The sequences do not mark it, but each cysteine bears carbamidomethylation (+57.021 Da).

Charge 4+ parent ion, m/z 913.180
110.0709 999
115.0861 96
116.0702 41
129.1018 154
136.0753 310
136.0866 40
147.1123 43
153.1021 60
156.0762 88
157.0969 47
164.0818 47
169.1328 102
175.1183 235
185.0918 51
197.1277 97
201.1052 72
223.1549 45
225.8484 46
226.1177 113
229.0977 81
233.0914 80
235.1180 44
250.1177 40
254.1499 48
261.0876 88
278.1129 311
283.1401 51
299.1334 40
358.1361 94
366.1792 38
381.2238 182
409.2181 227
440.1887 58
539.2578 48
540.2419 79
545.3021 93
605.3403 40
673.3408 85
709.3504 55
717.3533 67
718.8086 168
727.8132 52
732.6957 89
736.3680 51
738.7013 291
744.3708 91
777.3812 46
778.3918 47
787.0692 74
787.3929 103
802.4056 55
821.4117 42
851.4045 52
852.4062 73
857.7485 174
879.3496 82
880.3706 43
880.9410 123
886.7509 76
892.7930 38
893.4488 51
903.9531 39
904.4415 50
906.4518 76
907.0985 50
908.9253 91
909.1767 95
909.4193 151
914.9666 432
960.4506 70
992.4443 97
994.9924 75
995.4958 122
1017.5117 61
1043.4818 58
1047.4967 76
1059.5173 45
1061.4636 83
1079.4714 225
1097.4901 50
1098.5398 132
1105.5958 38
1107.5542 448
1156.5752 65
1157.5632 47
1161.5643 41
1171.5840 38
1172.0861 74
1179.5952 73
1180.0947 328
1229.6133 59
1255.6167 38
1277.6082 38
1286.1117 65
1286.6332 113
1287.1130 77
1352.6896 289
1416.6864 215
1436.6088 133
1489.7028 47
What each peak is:
- imm(H), 110.0709
- y20++, 1107.5542
- y20+++, 738.7013
- y1, 175.1183
- b11, 1079.4714
- y23+++, 857.7485
- b14++, 718.8086
- b14, 1436.6088
- y20-H2O++, 1098.5398
- y18++ 13C, 995.4958
- b10, 992.4443
- parent-NH3++++ 13C, 909.1767
- y4, 545.3021
- parent-NH3++++, 908.9253
- b11-H2O, 1061.4636
- b9, 879.3496
- b11++, 540.2419
- y24+++, 886.7509
- y18++, 994.9924
- y21++, 1172.0861
- y6, 717.3533
- y23++, 1286.1117
- b4, 440.1887
- y13-H2O++, 736.3680
- PQG internal, 283.1401
- b5, 539.2578
- y13, 1489.7028
- y23-NH3++, 1277.6082
Rank 1: TSNHVGN[Ammonia-loss]GEISPMEPQGTLDITQQDTAKGDQLER
How sure: very low, 35%
Alternative assignments: another sequence or form (medium, 65%)

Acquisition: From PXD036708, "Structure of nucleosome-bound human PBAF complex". Biological source: Homo sapiens. Experimental condition: strain: Expi293F; material: purified recombinant PBAF complex bound to acetylated nucleosome; treatment: DSS cross-linking with ADP-BeF3. The enzyme used for digestion was trypsin. MS2 spectra: HCD, acquired on Q Exactive.